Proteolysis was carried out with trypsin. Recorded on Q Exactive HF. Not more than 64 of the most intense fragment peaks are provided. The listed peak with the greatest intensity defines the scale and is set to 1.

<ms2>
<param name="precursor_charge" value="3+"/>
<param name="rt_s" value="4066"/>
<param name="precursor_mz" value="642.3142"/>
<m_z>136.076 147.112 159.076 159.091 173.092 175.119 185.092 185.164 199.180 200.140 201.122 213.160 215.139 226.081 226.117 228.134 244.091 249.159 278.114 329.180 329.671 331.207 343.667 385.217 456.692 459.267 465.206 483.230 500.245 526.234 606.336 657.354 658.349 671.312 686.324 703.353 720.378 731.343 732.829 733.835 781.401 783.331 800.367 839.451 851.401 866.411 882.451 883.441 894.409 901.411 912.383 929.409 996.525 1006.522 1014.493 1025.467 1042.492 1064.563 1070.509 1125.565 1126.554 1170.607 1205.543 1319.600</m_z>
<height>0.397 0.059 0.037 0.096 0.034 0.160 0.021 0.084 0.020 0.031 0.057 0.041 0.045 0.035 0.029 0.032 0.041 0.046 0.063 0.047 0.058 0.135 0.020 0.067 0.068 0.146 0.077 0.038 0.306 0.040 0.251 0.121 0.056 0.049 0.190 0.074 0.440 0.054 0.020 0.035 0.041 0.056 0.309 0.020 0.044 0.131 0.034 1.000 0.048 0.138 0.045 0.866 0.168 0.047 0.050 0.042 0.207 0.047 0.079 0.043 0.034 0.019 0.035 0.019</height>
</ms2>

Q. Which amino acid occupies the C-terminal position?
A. Arginine, symbol R.

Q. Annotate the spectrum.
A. 136.076 (imm Y), 159.091 (imm W), 175.119 (y1), 226.081 (internal NE-H2O), 244.091 (internal NE), 278.114 (internal YN), 331.207 (y3), 343.667 (b5^2), 385.217 (b3), 456.692 (b7-NH3^2), 459.267 (y4), 465.206 (b7^2), 500.245 (b4), 606.336 (y5), 686.324 (b5), 703.353 (y6-NH3), 720.378 (y6), 733.835 (b11^2), 800.367 (b6), 866.411 (y7-NH3), 883.441 (y7), 901.411 (a7), 912.383 (b7-NH3), 929.409 (b7), 996.525 (y8), 1014.493 (a8), 1025.467 (b8-NH3), 1042.492 (b8), 1125.565 (y9), 1319.600 (b10)

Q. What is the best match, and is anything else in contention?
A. RVEDWNEIYNFQGVR (prob. 0.99)

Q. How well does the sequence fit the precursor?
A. The error is -1.0 ppm relative to the theoretical m/z of 642.3149.

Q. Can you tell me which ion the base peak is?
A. That peak, m/z 883.441, is y7: the last 7 residues (YNFQGVR), charge 1+.